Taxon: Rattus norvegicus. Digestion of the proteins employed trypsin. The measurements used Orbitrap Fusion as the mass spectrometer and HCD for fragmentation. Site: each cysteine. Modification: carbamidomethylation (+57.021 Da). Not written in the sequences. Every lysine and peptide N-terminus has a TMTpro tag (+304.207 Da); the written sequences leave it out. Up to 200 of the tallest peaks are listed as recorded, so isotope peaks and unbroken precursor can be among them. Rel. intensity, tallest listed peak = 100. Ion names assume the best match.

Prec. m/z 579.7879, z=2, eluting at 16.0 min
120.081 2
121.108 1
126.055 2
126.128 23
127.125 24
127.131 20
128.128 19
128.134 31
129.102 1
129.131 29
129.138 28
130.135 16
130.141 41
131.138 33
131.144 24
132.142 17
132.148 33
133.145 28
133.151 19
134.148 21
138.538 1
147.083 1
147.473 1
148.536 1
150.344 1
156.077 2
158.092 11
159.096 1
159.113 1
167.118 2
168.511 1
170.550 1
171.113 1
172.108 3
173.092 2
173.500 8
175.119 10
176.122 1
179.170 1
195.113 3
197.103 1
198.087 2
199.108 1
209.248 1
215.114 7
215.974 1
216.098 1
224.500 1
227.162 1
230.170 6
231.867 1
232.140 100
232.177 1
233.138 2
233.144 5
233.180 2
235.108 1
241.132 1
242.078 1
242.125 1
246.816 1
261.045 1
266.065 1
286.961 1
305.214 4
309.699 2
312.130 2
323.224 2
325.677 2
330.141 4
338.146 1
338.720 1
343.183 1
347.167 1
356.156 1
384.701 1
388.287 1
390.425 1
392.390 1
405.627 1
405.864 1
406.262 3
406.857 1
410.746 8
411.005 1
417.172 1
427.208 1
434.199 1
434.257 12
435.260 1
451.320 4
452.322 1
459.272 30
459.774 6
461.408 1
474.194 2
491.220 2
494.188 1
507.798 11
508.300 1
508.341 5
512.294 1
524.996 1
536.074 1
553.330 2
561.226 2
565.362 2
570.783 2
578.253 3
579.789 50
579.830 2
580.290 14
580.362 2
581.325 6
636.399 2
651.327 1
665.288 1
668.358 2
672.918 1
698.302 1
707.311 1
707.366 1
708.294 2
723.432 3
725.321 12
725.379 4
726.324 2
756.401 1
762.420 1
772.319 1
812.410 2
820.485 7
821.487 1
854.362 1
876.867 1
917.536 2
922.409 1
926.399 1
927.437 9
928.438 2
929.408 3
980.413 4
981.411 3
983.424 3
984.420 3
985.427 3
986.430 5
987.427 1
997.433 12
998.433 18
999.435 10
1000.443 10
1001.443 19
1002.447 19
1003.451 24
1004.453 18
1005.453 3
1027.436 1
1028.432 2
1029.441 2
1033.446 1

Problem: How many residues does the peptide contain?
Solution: Number of residues: 8.

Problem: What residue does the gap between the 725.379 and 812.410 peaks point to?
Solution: A residue mass of 87.032, that of serine (S), matches the observed gap of 87.031.

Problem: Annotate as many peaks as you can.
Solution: 175.119 = y_1, 232.140 = y_2, 347.167 = y_3, 434.199 = y_4, 491.220 = y_5, 725.321 = y_7, 434.257 = b_1, 668.358 = b_3, 725.379 = b_4, 812.410 = b_5, 927.437 = b_6, 158.092 = y_1-NH3, 215.114 = y_2-NH3, 330.141 = y_3-NH3, 417.172 = y_4-NH3, 474.194 = y_5-NH3, 561.226 = y_6-NH3, 707.311 = y_7-H2O, 708.294 = y_7-NH3, 707.366 = b_4-H2O, 406.262 = a_1, 553.330 = a_2, 570.783 = prec-H2O++, 579.789 = prec++, 235.108 = internal-FS, 120.081 = imm(F), 305.214 = intact tag, 126.128 = reporter ion, 127.125 = reporter ion, 127.131 = reporter ion, 128.128 = reporter ion, 128.134 = reporter ion, 129.131 = reporter ion, 129.138 = reporter ion, 130.135 = reporter ion, 130.141 = reporter ion, 131.138 = reporter ion, 131.144 = reporter ion, 132.142 = reporter ion, 132.148 = reporter ion, 133.145 = reporter ion, 133.151 = reporter ion, 134.148 = reporter ion, 159.096 = y_1-NH3 13C, 176.122 = y_1 13C, 233.144 = y_2 13C, 435.260 = b_1 13C, 580.290 = prec++ 13C, 726.324 = y_7 13C, 928.438 = b_6 13C

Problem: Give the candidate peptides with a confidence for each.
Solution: EFSGSDGR [99%]

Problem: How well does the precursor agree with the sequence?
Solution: Error -2.2 ppm vs. calculated m/z 579.7892.

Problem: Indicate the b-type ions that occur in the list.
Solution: b1, b3, b4, b5 and b6.